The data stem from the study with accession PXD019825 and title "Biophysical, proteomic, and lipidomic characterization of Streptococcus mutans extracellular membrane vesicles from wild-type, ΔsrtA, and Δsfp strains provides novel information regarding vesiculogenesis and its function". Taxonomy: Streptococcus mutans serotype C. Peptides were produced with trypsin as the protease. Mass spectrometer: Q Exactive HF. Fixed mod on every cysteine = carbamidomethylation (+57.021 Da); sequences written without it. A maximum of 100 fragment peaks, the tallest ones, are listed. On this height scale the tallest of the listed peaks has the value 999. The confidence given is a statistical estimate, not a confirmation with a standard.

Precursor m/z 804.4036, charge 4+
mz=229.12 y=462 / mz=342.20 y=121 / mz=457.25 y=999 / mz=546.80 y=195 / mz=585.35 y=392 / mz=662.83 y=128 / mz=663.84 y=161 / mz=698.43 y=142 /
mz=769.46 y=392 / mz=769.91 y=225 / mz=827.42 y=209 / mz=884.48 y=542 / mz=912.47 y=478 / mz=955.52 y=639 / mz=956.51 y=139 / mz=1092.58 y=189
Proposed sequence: EVIEAHYEKEYGIDTLTMHADAIKPGQR (90%)
Monoisotopic mass: 3213.5765 Da
Error: +2.7 ppm
Intensity explained: 94%
Protein's organism: Streptococcus mutans
Observed mass: 3213.585 Da
Order taken from the database: E1-V2, E4-Y11, G12-I13, T15-L16, T17-M18, P25-R28
Peak labels:
229.12 b2
342.20 b3
457.25 y4
546.80 y10²⁺
585.35 y5
662.83 y12²⁺
698.43 y6
769.46 y7
769.91 y14²⁺
827.42 y15²⁺
884.48 y8
912.47 y17²⁺
955.52 y9
1092.58 y10